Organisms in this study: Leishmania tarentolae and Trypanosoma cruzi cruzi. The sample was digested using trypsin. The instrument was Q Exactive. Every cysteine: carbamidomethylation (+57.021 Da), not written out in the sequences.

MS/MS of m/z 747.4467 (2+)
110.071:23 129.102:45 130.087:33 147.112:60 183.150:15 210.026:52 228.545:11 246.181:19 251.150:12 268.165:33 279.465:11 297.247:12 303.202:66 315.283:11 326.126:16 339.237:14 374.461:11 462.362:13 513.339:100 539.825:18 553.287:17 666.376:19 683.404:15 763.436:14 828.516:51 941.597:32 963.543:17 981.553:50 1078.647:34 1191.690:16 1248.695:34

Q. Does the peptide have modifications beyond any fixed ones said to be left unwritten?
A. Negative.

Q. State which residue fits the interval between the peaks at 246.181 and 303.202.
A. The match is glycine (G): gap 57.021, residue mass 57.021.

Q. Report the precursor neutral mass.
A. Multiplying (m/z − 1.00728) by 2 gives a neutral mass of 1492.879 Da.

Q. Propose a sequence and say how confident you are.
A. KVGMHITTIPIGVK - confident

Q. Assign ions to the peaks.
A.
  110.071 imm. H
  129.102 y1-H2O
  130.087 y1-NH3
  147.112 y1
  246.181 y2
  251.150 int. HI
  268.165 b3-NH3
  303.202 y3
  326.126 int. GMH
  513.339 y5
  539.825 y10²⁺
  553.287 b5
  666.376 b6
  683.404 y13²⁺
  828.516 y8
  941.597 y9
  963.543 b9-H2O
  981.553 b9
  1078.647 y10
  1191.690 b11
  1248.695 b12

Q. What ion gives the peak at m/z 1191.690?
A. Ion b11 is the peak at m/z 1191.690: the first 11 residues (KVGMHITTIPI), charge 1+.

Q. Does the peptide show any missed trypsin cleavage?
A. The number of missed sites is 1: after K1.

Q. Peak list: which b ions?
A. b5, b6, b9, b11 and b12.

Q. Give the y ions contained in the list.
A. y1, y2, y3, y5, y8, y9, y10 and y13.